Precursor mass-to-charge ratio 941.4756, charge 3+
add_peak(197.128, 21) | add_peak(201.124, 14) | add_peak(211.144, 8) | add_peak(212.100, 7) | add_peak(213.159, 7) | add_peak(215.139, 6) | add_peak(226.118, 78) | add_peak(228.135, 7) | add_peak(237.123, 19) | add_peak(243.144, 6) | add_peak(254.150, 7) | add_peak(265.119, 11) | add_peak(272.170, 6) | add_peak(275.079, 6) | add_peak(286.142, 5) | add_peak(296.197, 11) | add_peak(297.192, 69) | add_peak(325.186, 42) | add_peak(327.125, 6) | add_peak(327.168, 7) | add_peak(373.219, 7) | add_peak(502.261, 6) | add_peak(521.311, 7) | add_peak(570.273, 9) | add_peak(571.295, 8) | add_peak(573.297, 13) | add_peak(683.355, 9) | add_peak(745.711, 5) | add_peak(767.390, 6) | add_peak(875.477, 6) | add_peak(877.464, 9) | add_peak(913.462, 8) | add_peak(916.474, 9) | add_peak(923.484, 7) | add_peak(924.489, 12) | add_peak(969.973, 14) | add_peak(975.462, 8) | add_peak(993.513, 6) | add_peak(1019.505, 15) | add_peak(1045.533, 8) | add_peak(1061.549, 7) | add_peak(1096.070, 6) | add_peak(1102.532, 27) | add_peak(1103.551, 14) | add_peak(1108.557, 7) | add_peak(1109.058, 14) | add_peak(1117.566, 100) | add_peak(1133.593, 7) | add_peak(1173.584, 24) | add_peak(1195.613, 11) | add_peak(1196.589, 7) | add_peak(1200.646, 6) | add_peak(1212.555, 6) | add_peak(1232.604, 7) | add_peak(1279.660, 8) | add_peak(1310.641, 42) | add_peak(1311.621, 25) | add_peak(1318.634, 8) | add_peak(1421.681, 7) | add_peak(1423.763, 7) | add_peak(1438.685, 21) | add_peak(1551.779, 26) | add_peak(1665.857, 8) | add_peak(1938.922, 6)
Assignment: YTPAGVPVVNC[+57.0215]ILQHAGETLEAETPR (0.99)
Calculated mass: 2821.4069 Da
Matched intensity: 68%
Backbone bonds with an ion: 16 of 25
Protein: Replication restart protein PriB (priB, Q1LLW9)
Location: 18-43
Taxon: Cupriavidus metallidurans
Assigned peaks:
ion	m/z
internal VP	197.128
internal TL	215.139
internal PAG	226.118
internal AGV	228.135
a2	237.123
internal GVP	254.150
b2	265.119
y2	272.170
internal NC[+57.0215]	275.079
internal VPV	296.197
internal PAGV	325.186
internal TPAG	327.168
y3	373.219
y4	502.261
internal PAGVPV	521.311
internal PVVNC[+57.0215]	570.273
b6-H2O	571.295
y5	573.297
internal PVVNC[+57.0215]I	683.355
y14-H2O^2+	767.390
y8	916.474
y17^2+	969.973
y18^2+	1019.505
y9	1045.533
y10	1102.532
y20-H2O^2+	1108.557
y20-NH3^2+	1109.058
y20^2+	1117.566
y11	1173.584
y22^2+	1195.613
y24^2+	1279.660
y12	1310.641
y13-NH3	1421.681
y13	1438.685
y14	1551.779
y17	1938.922

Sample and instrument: Sample source (organism): Cupriavidus metallidurans CH34. Protease for the digest: trypsin. Acquisition details: instrument Orbitrap Exploris 480, fragmentation HCD.